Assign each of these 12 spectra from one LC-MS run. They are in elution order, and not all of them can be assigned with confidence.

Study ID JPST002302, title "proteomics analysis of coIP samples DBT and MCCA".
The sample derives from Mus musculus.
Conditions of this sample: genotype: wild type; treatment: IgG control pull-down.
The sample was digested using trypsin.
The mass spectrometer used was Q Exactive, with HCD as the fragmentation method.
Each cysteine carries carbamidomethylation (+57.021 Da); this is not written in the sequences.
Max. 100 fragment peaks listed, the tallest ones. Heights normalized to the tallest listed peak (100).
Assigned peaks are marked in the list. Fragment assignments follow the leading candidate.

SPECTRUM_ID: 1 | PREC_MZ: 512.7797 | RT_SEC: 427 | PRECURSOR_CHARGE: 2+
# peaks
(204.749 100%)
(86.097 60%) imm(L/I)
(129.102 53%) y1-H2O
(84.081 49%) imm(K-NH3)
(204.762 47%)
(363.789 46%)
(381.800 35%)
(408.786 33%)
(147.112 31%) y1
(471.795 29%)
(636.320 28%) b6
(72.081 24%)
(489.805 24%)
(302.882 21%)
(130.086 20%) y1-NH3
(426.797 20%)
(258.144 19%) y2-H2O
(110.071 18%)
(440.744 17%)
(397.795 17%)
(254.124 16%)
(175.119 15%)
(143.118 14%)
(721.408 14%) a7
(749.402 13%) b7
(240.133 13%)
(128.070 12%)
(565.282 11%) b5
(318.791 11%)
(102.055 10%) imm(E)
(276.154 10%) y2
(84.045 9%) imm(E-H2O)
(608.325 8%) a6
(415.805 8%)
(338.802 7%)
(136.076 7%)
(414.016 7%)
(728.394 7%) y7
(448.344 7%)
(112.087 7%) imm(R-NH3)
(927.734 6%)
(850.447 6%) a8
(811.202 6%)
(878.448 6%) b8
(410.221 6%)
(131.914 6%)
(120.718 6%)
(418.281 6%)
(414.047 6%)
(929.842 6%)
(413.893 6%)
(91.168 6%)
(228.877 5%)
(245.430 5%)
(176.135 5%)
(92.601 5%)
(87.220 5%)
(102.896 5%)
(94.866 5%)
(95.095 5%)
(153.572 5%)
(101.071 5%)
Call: [Delta:H(2)C(2)]-NRPGNALEK (70%)
Measured neutral mass: 1023.545 Da

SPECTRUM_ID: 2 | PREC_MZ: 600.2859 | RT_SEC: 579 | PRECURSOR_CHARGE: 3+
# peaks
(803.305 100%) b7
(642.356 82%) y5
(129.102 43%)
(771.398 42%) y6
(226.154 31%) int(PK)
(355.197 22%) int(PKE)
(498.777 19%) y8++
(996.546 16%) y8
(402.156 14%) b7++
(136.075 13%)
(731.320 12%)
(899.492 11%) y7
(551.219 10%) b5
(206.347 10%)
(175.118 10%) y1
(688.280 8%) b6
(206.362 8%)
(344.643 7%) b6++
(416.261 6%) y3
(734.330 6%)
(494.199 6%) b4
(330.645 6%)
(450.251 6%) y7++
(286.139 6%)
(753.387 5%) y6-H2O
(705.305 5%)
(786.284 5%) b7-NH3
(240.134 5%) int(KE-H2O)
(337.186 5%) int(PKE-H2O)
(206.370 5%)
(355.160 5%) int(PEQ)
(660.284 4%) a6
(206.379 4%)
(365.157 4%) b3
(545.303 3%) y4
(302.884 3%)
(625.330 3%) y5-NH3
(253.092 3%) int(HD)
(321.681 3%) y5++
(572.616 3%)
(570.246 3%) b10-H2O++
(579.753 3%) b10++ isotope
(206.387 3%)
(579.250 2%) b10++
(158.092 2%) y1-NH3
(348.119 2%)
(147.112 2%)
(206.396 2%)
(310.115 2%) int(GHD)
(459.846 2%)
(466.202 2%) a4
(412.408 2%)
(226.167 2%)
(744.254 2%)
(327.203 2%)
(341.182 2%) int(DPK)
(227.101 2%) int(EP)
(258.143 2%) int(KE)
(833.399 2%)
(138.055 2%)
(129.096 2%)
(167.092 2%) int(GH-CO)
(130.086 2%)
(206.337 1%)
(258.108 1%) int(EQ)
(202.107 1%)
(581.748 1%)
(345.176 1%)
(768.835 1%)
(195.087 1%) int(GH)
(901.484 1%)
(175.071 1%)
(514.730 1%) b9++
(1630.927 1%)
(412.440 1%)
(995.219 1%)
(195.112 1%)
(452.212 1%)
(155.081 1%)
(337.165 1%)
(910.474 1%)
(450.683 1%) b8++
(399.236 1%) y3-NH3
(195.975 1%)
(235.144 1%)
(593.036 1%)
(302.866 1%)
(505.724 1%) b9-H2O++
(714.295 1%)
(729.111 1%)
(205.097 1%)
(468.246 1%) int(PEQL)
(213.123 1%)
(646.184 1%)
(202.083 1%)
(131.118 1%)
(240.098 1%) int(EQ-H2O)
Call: RGEEGHDPKEPEQLR with a sodium ion in place of a proton (+21.982 Da) (unlocalised) (90%)
Protein: Heterogeneous nuclear ribonucleoprotein A3 (Hnrnpa3, Q8BG05); Species: Mus musculus; Measured neutral mass: 1797.836 Da

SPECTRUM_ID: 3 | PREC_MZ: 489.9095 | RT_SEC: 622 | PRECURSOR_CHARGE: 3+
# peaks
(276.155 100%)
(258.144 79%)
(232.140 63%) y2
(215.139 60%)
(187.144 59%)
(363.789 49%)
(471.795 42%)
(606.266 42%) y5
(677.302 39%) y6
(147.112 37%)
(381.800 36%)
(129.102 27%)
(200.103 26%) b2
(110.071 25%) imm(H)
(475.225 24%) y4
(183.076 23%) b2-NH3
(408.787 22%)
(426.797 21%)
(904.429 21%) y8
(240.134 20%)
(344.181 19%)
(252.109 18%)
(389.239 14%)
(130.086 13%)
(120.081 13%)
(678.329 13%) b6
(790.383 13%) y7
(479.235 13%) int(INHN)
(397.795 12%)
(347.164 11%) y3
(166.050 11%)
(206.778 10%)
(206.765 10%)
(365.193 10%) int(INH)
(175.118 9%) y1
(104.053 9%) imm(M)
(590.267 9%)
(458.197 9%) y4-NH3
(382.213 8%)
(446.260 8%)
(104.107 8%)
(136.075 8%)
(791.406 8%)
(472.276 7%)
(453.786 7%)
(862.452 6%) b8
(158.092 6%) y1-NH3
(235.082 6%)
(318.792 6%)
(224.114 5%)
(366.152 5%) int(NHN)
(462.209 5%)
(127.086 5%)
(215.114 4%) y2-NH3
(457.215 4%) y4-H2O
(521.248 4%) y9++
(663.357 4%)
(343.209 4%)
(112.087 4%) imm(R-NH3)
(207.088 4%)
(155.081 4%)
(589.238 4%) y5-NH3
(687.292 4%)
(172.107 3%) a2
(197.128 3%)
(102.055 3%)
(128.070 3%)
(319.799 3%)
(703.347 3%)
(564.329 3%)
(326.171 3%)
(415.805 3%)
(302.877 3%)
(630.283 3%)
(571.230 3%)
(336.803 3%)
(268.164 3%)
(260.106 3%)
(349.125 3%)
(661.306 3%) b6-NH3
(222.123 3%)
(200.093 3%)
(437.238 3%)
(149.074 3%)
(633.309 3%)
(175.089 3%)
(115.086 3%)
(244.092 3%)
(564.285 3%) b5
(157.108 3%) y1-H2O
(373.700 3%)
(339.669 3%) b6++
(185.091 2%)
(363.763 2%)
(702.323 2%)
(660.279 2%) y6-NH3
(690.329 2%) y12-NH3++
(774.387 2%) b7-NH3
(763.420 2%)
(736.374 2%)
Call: AQINHNIAMQN[Deamidated]GR (99%)
Protein: Myozenin-2 (Myoz2, Q9JJW5); Species: Mus musculus; Measured neutral mass: 1466.707 Da

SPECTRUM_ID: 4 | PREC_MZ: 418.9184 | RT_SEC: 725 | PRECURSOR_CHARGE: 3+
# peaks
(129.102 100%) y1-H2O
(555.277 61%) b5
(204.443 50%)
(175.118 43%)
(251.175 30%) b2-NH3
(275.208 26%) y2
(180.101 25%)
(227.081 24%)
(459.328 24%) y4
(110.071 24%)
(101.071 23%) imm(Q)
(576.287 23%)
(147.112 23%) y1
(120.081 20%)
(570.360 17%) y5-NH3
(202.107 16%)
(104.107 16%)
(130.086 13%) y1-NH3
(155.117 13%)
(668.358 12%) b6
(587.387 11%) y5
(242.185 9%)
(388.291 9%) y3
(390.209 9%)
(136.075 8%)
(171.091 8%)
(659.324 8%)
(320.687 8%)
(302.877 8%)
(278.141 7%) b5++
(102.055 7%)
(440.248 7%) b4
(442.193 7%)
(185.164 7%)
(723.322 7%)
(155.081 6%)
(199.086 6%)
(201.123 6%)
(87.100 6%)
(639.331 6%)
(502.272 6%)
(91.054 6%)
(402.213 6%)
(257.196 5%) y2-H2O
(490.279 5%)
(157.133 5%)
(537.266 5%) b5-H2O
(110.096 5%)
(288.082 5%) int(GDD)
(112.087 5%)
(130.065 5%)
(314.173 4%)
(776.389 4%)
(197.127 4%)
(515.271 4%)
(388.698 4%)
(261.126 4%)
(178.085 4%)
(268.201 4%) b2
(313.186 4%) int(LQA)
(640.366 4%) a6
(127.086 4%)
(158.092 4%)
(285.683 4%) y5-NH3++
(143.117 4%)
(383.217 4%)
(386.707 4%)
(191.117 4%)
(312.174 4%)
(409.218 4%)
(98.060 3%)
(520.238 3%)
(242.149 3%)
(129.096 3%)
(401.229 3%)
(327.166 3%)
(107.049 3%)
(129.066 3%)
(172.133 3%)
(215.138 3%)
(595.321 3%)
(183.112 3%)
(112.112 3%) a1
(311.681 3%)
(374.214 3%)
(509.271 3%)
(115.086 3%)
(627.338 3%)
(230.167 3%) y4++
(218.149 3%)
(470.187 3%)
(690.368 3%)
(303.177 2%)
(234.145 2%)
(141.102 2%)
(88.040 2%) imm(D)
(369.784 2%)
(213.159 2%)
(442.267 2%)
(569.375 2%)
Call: [Delta:H(2)C(2)]-LKGDDLQAIKK (85%)
Protein: Heterogeneous nuclear ribonucleoproteins C1/C2 (Hnrnpc, Q9Z204); Species: Mus musculus; Measured neutral mass: 1253.733 Da

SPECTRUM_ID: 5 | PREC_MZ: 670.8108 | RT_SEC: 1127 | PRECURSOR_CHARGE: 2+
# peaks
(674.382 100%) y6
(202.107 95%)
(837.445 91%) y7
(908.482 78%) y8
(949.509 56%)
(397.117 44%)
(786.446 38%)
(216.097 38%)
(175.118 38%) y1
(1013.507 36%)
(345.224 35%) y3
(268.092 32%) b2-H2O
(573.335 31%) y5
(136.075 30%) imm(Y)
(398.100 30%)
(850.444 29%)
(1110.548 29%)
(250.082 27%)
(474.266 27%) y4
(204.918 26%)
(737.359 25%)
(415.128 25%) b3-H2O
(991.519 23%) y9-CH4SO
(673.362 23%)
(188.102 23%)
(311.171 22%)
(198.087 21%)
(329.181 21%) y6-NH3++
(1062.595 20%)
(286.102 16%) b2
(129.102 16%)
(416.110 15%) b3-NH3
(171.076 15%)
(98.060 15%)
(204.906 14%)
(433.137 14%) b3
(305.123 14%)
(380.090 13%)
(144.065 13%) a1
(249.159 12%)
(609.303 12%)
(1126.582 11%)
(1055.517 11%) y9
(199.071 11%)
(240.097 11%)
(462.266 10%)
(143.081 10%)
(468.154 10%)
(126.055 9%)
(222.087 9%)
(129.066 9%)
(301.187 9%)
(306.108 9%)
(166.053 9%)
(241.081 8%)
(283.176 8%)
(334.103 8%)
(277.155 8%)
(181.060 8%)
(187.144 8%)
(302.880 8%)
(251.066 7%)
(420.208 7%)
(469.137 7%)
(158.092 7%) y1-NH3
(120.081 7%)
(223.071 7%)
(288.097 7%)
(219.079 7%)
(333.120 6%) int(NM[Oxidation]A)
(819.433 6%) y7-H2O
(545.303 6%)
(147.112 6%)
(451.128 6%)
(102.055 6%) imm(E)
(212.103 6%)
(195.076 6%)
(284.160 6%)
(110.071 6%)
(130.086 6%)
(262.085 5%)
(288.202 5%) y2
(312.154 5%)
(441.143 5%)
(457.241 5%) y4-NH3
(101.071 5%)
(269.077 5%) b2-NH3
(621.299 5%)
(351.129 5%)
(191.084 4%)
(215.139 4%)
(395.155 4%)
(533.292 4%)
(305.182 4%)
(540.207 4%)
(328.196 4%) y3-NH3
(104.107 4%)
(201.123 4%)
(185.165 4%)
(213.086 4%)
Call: [Acetyl]-ENM[Oxidation]AYTVEGIR (75%)
Measured neutral mass: 1339.607 Da

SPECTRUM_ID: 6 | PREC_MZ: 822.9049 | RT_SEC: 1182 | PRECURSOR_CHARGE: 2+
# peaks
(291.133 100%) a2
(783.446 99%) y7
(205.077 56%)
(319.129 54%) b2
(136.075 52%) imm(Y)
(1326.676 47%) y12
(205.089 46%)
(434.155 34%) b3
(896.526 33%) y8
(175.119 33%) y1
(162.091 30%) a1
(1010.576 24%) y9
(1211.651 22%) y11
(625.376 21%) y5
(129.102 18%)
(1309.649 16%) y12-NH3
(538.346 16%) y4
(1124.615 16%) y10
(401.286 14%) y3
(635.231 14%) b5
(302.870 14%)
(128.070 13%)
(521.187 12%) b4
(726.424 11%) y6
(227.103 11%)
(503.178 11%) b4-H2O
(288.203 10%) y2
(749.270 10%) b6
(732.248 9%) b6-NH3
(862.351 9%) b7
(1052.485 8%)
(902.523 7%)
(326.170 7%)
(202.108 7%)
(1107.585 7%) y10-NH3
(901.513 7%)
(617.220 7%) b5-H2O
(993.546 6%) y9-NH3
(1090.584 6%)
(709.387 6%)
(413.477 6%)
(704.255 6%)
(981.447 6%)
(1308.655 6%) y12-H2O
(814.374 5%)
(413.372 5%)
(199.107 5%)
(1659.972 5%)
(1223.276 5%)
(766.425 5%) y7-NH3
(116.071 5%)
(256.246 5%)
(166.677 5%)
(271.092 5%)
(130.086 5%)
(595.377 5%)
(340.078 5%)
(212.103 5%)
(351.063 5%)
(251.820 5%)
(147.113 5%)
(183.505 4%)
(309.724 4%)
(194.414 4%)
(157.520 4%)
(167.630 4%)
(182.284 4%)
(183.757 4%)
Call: [Delta:H(2)C(2)]-YEDSNNLGTSHLLR (80%)
Measured neutral mass: 1643.795 Da

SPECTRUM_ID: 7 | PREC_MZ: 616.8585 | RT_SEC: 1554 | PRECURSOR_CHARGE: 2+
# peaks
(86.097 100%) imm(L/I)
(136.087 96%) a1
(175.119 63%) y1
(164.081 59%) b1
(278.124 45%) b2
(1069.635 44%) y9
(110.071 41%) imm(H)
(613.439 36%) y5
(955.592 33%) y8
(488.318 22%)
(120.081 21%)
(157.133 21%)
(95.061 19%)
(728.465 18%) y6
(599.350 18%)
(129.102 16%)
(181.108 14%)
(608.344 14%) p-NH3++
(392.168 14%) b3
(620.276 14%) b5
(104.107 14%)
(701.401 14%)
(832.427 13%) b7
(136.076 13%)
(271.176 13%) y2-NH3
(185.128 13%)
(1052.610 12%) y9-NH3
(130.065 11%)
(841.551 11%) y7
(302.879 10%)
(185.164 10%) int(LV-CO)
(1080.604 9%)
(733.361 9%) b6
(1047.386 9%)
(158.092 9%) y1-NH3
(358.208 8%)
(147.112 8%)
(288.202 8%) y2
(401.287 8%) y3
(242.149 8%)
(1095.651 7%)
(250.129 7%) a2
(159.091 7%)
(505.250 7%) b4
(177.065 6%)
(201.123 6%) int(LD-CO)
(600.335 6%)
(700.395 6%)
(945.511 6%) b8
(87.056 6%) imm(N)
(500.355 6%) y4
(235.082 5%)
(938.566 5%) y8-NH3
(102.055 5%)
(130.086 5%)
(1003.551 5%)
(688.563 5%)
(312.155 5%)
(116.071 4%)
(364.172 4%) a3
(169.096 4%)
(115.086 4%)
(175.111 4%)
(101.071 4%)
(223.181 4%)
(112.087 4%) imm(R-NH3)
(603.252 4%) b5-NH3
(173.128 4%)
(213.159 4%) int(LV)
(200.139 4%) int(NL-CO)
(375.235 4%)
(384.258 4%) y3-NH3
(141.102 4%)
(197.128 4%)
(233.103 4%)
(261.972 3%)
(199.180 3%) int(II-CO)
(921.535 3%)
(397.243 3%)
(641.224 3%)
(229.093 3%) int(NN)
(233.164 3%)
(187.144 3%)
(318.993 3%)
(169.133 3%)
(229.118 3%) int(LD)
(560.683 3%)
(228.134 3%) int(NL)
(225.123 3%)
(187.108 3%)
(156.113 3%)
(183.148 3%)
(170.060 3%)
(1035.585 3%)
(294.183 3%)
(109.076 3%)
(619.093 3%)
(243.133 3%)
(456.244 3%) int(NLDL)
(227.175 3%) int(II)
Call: [Delta:H(2)C(2)]-HNNLDLVIIR (90%)
Protein: Isocitrate dehydrogenase [NAD] subunit, mitochondrial (Idh3b, Q91VA7); Species: Mus musculus; Measured neutral mass: 1231.702 Da

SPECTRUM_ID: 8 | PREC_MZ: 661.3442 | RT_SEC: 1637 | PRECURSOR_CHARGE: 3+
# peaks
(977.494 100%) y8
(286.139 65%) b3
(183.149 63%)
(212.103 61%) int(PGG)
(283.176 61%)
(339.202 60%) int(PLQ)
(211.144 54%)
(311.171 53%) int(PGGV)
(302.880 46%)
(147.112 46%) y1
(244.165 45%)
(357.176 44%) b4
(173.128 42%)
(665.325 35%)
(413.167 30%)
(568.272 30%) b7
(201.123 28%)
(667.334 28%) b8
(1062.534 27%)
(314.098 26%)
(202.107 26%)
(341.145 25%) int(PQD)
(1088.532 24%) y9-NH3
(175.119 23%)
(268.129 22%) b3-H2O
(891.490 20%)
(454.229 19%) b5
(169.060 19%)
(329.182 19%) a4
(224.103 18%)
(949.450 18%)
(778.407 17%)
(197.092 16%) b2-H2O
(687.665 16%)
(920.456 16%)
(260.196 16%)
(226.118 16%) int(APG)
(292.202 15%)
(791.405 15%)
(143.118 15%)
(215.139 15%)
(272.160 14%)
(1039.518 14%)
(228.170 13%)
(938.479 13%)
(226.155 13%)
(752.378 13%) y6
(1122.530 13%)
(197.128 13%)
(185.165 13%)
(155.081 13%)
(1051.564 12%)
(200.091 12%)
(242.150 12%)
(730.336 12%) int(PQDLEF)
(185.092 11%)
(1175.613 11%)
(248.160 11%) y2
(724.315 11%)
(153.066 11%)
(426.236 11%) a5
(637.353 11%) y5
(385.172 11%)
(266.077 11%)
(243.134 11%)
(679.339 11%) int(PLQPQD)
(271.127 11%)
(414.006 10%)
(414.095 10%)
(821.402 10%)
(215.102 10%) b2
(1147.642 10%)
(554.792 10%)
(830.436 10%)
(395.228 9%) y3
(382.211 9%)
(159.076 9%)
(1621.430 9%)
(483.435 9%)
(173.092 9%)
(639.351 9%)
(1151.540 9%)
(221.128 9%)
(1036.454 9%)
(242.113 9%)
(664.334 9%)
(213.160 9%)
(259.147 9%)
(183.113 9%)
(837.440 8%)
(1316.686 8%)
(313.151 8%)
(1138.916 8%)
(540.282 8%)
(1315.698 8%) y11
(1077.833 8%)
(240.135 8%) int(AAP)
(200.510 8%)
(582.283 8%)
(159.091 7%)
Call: [Delta:H(2)C(2)]-TSAAPGGVPLQPQDLEFTK (90%)
Protein: Cytochrome b-c1 complex subunit 2, mitochondrial (Uqcrc2, Q9DB77); Species: Mus musculus; Measured neutral mass: 1981.011 Da

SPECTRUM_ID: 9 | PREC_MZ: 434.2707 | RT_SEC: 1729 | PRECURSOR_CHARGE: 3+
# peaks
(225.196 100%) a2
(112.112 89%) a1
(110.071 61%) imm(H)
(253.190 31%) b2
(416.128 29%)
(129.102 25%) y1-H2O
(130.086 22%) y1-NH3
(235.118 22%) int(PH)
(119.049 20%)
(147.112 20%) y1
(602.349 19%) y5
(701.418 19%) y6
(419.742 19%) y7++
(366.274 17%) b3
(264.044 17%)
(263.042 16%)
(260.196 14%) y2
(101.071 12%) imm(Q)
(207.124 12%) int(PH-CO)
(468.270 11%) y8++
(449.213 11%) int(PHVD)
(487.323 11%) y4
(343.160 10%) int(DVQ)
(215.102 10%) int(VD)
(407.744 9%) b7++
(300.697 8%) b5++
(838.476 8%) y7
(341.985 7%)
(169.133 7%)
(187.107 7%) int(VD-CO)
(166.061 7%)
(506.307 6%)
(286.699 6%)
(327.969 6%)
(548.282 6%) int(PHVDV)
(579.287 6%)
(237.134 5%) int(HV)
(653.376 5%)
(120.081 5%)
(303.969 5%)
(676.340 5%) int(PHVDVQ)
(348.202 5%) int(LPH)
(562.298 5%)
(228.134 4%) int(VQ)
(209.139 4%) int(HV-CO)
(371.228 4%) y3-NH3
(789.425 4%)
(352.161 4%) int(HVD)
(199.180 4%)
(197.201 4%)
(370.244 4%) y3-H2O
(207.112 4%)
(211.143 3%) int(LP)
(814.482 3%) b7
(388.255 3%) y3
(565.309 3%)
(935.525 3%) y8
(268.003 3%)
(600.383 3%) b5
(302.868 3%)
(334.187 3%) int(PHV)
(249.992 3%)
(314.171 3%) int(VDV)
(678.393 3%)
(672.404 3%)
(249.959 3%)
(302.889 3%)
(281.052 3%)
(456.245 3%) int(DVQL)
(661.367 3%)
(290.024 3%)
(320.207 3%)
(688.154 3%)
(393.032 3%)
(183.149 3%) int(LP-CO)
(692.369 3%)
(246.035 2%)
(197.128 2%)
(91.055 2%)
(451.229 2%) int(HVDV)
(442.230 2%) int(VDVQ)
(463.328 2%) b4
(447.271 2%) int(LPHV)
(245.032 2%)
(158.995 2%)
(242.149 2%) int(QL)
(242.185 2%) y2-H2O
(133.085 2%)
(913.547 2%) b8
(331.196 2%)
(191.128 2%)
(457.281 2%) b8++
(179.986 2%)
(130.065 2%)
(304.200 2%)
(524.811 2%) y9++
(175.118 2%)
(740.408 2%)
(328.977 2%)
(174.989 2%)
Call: [Delta:H(2)C(2)]-LILPHVDVQLK (85%)
Protein: Isocitrate dehydrogenase [NADP], mitochondrial (Idh2, P54071); Species: Mus musculus; Measured neutral mass: 1299.790 Da

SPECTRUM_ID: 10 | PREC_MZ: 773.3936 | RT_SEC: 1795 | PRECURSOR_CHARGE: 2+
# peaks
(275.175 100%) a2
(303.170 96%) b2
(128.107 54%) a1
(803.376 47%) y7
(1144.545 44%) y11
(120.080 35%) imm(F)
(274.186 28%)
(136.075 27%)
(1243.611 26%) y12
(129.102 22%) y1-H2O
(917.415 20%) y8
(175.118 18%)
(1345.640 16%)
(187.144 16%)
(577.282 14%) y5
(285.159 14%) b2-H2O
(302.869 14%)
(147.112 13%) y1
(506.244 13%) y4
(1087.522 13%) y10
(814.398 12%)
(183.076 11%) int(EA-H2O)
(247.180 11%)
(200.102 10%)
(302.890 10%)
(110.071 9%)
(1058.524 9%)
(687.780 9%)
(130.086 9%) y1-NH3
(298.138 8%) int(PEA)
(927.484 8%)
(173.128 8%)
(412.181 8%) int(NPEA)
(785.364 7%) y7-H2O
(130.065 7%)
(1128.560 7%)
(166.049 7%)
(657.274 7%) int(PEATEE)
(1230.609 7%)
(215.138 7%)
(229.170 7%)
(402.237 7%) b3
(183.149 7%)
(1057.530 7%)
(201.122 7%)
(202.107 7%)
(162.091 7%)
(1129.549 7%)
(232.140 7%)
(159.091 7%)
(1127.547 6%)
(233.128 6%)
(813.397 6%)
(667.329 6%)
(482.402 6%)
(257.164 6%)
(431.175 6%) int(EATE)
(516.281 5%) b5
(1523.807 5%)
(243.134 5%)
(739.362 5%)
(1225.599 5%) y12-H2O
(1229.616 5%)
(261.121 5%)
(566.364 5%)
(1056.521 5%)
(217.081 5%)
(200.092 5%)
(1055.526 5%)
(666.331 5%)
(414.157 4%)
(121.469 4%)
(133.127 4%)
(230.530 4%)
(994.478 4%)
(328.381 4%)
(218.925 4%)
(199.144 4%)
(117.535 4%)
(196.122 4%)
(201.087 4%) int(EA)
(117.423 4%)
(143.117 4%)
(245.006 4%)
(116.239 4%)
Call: [Acetyl]-IFVGGLNPEATEEK (75%)
Measured neutral mass: 1544.773 Da

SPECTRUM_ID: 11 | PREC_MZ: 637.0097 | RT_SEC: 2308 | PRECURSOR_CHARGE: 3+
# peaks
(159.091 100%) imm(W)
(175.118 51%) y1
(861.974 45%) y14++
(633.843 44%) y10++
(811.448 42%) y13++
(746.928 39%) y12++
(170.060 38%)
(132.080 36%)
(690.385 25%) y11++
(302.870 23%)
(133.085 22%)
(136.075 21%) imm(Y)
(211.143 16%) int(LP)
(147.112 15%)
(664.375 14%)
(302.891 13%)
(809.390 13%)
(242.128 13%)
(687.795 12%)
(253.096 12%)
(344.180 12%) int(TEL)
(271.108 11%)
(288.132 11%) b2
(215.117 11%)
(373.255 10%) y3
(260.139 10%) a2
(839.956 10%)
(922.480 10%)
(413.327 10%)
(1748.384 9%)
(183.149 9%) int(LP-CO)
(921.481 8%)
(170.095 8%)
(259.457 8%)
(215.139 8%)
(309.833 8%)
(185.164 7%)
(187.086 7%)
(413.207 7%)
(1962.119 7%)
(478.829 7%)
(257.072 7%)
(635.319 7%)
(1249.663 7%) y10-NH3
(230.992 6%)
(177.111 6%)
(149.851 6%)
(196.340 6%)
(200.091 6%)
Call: WTELLPLIQQYEVVR and a sodium ion in place of a proton (+21.982 Da), position not fixed by the fragments (90%)
Protein: Ribonuclease inhibitor (Rnh1, Q91VI7); Species: Mus musculus; Measured neutral mass: 1908.007 Da

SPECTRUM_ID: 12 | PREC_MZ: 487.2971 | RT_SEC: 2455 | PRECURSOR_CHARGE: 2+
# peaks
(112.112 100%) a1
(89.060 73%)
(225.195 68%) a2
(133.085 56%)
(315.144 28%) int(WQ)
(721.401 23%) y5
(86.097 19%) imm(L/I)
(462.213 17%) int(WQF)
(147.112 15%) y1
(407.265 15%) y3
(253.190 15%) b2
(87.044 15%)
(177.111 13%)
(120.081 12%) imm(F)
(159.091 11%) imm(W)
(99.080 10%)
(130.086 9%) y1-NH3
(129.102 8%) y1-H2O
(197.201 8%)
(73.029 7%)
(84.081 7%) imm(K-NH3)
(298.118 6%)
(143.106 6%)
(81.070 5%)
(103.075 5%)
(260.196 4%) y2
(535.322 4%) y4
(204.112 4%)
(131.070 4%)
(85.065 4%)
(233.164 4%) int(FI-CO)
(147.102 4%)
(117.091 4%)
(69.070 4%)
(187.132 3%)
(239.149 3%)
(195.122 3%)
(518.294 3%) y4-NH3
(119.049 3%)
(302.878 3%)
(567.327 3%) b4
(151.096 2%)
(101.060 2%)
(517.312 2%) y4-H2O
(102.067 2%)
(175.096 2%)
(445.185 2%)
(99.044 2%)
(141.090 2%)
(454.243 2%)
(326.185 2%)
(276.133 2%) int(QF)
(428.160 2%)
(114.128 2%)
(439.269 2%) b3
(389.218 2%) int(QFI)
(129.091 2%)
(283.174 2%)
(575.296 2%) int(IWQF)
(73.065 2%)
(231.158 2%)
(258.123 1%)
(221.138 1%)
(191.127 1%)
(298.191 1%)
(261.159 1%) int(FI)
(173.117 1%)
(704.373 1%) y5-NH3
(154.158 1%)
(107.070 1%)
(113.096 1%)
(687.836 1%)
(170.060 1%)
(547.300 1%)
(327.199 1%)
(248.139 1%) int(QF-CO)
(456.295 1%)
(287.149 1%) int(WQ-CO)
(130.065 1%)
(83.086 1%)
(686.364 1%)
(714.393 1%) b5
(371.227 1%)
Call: [Delta:H(2)C(2)]-IIWQFIK (90%)
Measured neutral mass: 972.580 Da